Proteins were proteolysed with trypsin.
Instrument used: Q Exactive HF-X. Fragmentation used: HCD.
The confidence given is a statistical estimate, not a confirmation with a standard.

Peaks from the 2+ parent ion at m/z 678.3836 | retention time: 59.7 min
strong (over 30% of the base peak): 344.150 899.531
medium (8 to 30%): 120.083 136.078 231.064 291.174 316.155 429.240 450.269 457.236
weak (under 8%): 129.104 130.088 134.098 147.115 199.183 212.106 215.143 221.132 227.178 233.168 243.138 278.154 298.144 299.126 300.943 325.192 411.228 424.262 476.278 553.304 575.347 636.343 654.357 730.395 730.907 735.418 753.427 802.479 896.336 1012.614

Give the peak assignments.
{"y1-H2O": 129.104, "y1-NH3": 130.088, "y1": 147.115, "int(LI-CO)": 199.183, "int(PN)": 212.106, "int(LI)": 227.178, "b2": 231.064, "a3": 316.155, "int(IPN)": 325.192, "b3": 344.150, "int(PNLV)": 424.262, "a4": 429.240, "y8^2": 450.269, "b4": 457.236, "y4": 476.278, "int(PNLVE)": 553.304, "y5": 575.347, "int(PNLVET)": 654.357, "y7": 802.479, "y8": 899.531, "y9": 1012.614}

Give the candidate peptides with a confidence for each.
1) N[+0.9840]DLIPNLVETVK (secure, 98%)